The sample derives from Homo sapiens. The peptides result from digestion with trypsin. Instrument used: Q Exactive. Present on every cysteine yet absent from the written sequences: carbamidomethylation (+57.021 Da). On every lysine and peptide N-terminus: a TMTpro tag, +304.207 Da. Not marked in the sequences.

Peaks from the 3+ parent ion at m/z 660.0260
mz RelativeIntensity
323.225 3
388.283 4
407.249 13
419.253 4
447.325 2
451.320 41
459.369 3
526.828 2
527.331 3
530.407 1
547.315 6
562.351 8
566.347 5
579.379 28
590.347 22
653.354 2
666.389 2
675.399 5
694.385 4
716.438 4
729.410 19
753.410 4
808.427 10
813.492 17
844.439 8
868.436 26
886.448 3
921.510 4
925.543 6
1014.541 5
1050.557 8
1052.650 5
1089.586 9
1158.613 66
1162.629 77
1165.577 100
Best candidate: NQFNLEDPHQK, 99%
Modifications: only the fixed ones; Theoretical neutral mass: 1977.0565 Da; Matched intensity: 47%; Bonds covered: 10 of 10; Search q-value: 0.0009; Protein's organism: Homo sapiens; Order taken from the database: none
Marked peaks: 407.25 (y4++), 419.25 (b1+), 451.32 (y1+), 547.32 (b2+), 562.35 (y2-NH3+), 579.38 (y2+), 666.39 (a3+), 694.39 (b3+), 716.44 (y3+), 808.43 (b4+), 813.49 (y4+), 921.51 (b5+), 1050.56 (b6+), 1165.58 (b7+)